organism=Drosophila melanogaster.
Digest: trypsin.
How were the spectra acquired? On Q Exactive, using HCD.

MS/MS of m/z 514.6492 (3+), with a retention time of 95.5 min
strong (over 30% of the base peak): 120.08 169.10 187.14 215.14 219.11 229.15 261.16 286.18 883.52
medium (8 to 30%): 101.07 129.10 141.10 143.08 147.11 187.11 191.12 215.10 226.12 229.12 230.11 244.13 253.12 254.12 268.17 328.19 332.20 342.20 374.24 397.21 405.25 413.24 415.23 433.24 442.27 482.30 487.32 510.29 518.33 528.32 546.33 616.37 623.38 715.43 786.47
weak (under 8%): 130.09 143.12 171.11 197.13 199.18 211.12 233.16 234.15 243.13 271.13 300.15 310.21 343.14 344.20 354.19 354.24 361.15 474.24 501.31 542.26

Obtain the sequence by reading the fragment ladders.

The uncharged mass of the precursor at m/z 514.6492 (3+) is 1540.926 Da.

y ladder as read from the C-terminus, with water plus a proton (19.018) as the base:
y1 147.11: +128.09 = K
y2 261.16: +114.05 = N
y3 374.24: +113.08 = L/I
y4 487.32: +113.08 = L/I
y5 616.37: +129.05 = E
y6 715.43: +99.06 = V
y7 786.47: +71.04 = A
y8 883.52: +97.05 = P
How far from the last y ion to MH+? 658.41 = a stretch of undetermined residues

Here is the b series, read from the N-terminus and starting from a proton (1.007):
b2 215.14: +214.13 = tentatively L/I + T, order unknown
b3 286.18: +71.04 = A
b4 433.24: +147.06 = F
b5 546.33: +113.09 = L/I

From b 546.33, y 883.52 and the neutral mass: 113.09 = L/I

Partial sequence: [214.13]AFLLPAVELLNK. Any L could be I.

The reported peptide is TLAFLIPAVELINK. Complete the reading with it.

214.13 = TL (calculated 214.132)
Total: 1540.923 Da calculated, 1540.926 Da from the precursor.

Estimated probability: 99%
Identified fragments: 120.08 [F immonium], 129.10 [y1-H2O], 130.09 [y1-NH3], 141.10 [internal PA-CO], 143.12 [internal AV-CO], 147.11 [y1], 169.10 [internal PA], 171.11 [internal AV], 187.14 [a2], 191.12 [internal AF-CO], 197.13 [b2-H2O], 215.14 [b2], 219.11 [internal AF], 244.13 [y2-NH3], 261.16 [y2], 268.17 [b3-H2O], 286.18 [b3], 300.15 [internal AVE], 332.20 [internal LAF], 342.20 [internal VEL], 374.24 [y3], 397.21 [internal PAVE], 405.25 [a4], 413.24 [internal AVEL], 415.23 [b4-H2O], 433.24 [b4], 442.27 [y8++], 487.32 [y4], 510.29 [internal PAVEL], 518.33 [a5], 528.32 [b5-H2O], 546.33 [b5], 616.37 [y5], 623.38 [internal PAVELI], 715.43 [y6], 786.47 [y7], 883.52 [y8]